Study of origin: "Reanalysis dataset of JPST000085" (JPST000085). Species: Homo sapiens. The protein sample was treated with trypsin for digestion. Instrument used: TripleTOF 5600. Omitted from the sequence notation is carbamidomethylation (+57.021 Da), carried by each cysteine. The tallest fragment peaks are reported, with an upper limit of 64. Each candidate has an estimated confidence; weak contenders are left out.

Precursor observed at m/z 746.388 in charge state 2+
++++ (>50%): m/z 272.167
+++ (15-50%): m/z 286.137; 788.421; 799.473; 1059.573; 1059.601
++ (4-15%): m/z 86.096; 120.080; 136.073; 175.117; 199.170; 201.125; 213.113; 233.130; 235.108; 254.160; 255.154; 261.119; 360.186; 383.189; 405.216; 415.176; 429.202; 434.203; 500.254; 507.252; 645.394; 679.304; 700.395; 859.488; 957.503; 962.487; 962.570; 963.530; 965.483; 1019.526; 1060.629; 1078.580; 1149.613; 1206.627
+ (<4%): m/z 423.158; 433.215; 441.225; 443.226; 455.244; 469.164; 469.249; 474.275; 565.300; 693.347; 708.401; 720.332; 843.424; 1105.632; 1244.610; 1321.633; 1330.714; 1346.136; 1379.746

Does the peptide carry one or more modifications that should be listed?
No modifications to list.

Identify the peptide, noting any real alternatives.
LGDFPYVSILDPR
How sure: almost certain, 99%
Next best: -

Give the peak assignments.
86.10 -> imm. L/I; 120.08 -> imm. F; 136.07 -> imm. Y; 175.12 -> y1; 254.16 -> y2-H2O; 261.12 -> int PY; 272.17 -> y2; 286.14 -> b3; 360.19 -> int PYV; 433.22 -> b4; 507.25 -> int FPYV; 700.40 -> y6; 799.47 -> y7; 1059.57 -> y9; 1206.63 -> y10

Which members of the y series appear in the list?
y1, y2, y6, y7, y9 and y10.

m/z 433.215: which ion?
It is b4 at m/z 433.215: the first 4 residues (LGDF), charge 1+.